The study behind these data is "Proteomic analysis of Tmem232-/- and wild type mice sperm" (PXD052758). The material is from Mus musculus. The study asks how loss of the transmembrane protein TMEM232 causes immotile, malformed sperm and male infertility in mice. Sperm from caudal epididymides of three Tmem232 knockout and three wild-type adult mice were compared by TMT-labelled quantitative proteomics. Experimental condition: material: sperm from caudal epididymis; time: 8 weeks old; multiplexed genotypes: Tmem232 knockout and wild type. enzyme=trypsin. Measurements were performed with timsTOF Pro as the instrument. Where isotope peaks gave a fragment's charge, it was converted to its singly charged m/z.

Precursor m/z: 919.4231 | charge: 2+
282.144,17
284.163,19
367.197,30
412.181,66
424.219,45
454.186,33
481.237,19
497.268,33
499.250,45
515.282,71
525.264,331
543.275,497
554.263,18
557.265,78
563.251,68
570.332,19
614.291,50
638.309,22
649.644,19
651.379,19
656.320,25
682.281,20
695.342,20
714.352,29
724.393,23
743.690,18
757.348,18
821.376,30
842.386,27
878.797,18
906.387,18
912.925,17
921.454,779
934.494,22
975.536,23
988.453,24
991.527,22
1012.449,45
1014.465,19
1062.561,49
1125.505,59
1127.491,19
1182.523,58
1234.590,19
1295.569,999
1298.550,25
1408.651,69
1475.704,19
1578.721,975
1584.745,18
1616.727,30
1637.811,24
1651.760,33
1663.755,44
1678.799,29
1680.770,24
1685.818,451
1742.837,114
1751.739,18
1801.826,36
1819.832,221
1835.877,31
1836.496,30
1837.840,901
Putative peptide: TGTP(ox)GLP(ox)GP(ox)P(ox)GPMGPP(ox)GDR 65%
Precursor neutral mass: 1836.832 Da
Identified fragments: b5-18 at 412.181; a6 at 515.282; b6-18 at 525.264; b6 at 543.275; y5 at 557.265; y11(2+) at 563.251; y6 at 614.291; b7-18 at 638.309; b7 at 656.320; b8-18 at 695.342; y8 at 842.386; y10 at 1012.449; y11 at 1125.505; y12 at 1182.523; y13 at 1295.569; y14 at 1408.651; y16 at 1578.721; b18 at 1663.755; precursor at 1837.840